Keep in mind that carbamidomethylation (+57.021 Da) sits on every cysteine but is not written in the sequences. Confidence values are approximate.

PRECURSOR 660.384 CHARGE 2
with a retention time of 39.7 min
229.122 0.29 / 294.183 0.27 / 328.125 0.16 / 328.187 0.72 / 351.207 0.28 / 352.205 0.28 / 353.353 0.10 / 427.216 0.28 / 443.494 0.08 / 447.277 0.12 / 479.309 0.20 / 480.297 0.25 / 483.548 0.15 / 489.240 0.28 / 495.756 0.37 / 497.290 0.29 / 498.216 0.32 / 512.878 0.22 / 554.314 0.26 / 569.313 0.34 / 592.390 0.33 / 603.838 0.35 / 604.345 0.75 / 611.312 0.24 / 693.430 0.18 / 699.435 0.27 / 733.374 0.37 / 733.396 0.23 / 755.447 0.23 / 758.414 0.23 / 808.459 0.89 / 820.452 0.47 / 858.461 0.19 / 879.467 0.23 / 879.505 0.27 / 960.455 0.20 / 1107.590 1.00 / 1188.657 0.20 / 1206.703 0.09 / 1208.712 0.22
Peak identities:
mz,ion
294.18,y2
351.21,y3
592.39,y5
693.43,y6
808.46,y7
879.51,y8
1107.59,y10
554.31,y10²⁺
603.84,y11²⁺
328.19,b3
1188.66,y11-H2O
Peptide call: LVDLADTIKGFK
Chance of being right: 0.99
Competing matches: none found
Calculated monoisotopic mass: 1318.7497 Da
Share of listed intensity explained: 39%
Cleavages seen: 9 of 11
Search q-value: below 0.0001
Observed mass: 1318.753 Da
Residues whose order the peaks leave open: I8-K9, F11-K12

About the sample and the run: Origin (species): Brucella abortus. The sample: material: cell lysate; extract: Strep-tag affinity pull-down of MpcA (MagStrep XT beads). Digestion was done with trypsin. Analysis was carried out on timsTOF Pro.